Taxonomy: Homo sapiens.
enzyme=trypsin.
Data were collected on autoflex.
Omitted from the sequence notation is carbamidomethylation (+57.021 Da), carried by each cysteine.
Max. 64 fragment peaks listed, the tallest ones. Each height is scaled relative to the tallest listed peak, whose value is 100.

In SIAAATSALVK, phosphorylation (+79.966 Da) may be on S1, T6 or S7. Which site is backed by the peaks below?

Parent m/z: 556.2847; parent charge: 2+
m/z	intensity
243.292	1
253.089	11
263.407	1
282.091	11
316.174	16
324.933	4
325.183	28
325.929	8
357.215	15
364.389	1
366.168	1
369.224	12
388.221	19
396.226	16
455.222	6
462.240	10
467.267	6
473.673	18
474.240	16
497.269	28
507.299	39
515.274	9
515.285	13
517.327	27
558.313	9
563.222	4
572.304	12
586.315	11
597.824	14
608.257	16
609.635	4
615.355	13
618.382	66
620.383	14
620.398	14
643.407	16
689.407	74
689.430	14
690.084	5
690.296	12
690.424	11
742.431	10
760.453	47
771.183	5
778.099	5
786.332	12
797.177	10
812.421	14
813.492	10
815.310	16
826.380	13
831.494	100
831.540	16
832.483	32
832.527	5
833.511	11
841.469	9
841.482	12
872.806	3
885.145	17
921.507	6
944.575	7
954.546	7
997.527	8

The position is S1, as in S[+79.9663]IAAATSALVK. The site that agrees with y6 at 618.382, y8 at 760.453 and y9 at 831.494 is S1 and not T6. Agreement with y6 at 618.382, y8 at 760.453 and y9 at 831.494 is found for S1 but not for S7.

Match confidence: firm
Matched peaks:
  325.183 b4-H3PO4
  396.226 b5-H3PO4
  497.269 b6-H3PO4
  507.299 parent-H3PO4²⁺
  517.327 y5
  618.382 y6
  760.453 y8
  813.492 y9-H2O
  831.494 y9
  944.575 y10